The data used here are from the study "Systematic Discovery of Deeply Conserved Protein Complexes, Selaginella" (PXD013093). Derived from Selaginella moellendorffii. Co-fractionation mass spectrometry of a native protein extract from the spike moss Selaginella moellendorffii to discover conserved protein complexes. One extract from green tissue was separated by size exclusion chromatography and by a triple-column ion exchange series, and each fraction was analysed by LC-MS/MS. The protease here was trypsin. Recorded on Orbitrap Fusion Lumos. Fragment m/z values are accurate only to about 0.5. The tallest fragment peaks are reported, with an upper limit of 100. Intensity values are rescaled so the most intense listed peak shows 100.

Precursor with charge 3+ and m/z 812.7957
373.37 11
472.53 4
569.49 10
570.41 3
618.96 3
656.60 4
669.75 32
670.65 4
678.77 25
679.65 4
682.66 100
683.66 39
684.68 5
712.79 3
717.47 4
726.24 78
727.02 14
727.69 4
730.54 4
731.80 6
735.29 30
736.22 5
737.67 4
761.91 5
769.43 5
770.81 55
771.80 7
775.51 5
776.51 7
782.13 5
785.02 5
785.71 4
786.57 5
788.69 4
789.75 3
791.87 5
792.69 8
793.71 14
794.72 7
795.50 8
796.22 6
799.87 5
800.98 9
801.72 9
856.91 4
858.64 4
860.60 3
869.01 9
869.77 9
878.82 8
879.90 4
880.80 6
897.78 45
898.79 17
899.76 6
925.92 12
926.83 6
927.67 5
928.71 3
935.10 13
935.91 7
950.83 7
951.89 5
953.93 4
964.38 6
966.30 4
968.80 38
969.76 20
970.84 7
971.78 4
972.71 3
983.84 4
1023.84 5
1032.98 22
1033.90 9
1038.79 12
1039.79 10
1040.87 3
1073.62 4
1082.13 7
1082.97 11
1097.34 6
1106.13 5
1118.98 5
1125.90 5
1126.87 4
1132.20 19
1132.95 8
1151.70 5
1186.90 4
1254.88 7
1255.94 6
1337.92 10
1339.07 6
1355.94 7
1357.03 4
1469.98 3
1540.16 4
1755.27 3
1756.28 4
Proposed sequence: LLQDVLQDLSETLASQPIVVVR (confidence 0.99)
Elemental formula: C108H186N28O35 | Theoretical neutral mass: 2435.3635 Da | Share of listed intensity explained: 61% | Backbone bonds with an ion: 10 of 21 | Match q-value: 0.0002 | Measured neutral mass: 2435.365 Da
Labelled peaks:
m/z 682.66: y6
m/z 726.24: b13-H2O(2+)
m/z 770.81: b14(2+)
m/z 897.78: y8
m/z 683.66: y6+i
m/z 968.80: y9
m/z 669.75: b12-H2O(2+)
m/z 735.29: b13(2+)
m/z 678.77: b12(2+)
m/z 1032.98: b19(2+) or y19-H2O(2+)
m/z 969.76: y9+i
m/z 898.79: y8+i
m/z 793.71: y7-NH3 or b7-NH3
m/z 1038.79: b9
m/z 373.37: y3
m/z 1337.92: b12-H2O
m/z 569.49: b5
m/z 792.69: b7-H2O or y7-H2O
m/z 1254.88: b11
m/z 950.83: y9-H2O
m/z 1355.94: b12
m/z 1339.07: b12-H2O+i
m/z 1255.94: b11+i
m/z 1125.90: b10
m/z 951.89: y9-H2O+i
m/z 1540.16: b14
m/z 472.53: y4
m/z 656.60: y12(2+)
m/z 1357.03: b12+i
m/z 1126.87: b10+i
m/z 570.41: b5+i